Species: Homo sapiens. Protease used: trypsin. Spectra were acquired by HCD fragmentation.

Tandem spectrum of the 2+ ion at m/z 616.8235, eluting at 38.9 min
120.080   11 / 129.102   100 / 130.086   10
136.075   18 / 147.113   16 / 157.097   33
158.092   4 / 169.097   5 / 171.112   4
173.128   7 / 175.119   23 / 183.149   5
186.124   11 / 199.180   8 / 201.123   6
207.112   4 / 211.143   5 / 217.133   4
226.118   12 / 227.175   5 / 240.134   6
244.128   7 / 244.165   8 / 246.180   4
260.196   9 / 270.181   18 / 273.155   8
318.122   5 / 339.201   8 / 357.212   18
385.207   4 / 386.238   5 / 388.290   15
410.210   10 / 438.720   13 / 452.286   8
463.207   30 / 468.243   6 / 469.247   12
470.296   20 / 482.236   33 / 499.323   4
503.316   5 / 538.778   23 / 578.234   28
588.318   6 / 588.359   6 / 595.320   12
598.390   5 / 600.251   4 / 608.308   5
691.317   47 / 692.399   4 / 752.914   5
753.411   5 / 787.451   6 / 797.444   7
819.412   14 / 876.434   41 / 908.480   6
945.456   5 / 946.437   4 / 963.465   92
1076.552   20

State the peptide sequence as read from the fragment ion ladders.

The 2+ precursor at m/z 616.8235 corresponds to a neutral mass of 1231.632 Da.

y ladder from the C-terminus, baseline water + proton = 19.018:
y1 175.119: +156.101 = R
y3 463.207: +288.088 = a mass that would fit C(+57.02) + Q
y4 578.234: +115.027 = D
y5 691.317: +113.083 = L/I
y6 819.412: +128.095 = K
y7 876.434: +57.022 = G
y8 963.465: +87.031 = S
y9 1076.552: +113.087 = L/I
Going from the last y ion to the whole peptide (MH+): 156.09 = a mass that would fit R, or G + V

The b ladder begins at 1.007 (a proton) and is read from the N-terminus:
b? 157.097: +156.090 = a mass that would fit R, or G + V
b? 270.181: +113.084 = L/I
b? 357.212: +87.031 = S

Combined: {156.090}LSGKLD{288.088}R. These steps give only the mass of each gap. Read L as L or I.

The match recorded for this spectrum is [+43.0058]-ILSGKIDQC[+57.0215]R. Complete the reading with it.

The gap of 156.090 is [+43.0058]-I, calculated 156.090.
The gap of 288.088 is QC[+57.0215], calculated 288.089.
The whole peptide comes to 1231.634 Da, against 1231.632 measured.

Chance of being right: 99%
Assigned peaks:
m/z 129.102: a1
m/z 963.465: y8
m/z 691.317: y5
m/z 876.434: y7
m/z 157.097: b1
m/z 482.236: y8²⁺
m/z 463.207: y3
m/z 578.234: y4
m/z 538.778: y9²⁺
m/z 175.119: y1
m/z 1076.552: y9
m/z 270.181: b2
m/z 357.212: b3
m/z 819.412: y6
m/z 438.720: y7²⁺
m/z 186.124: internal-GK
m/z 410.210: y6²⁺
m/z 273.155: internal-SGK
m/z 339.201: b3-H2O
m/z 173.128: internal-LS-CO
m/z 201.123: internal-LS
m/z 386.238: internal-LSGK
m/z 753.411: b7-NH3
m/z 608.308: precursor-NH3²⁺
m/z 318.122: y2-NH3
m/z 945.456: y8-H2O
m/z 946.437: y8-NH3
m/z 158.092: y1-NH3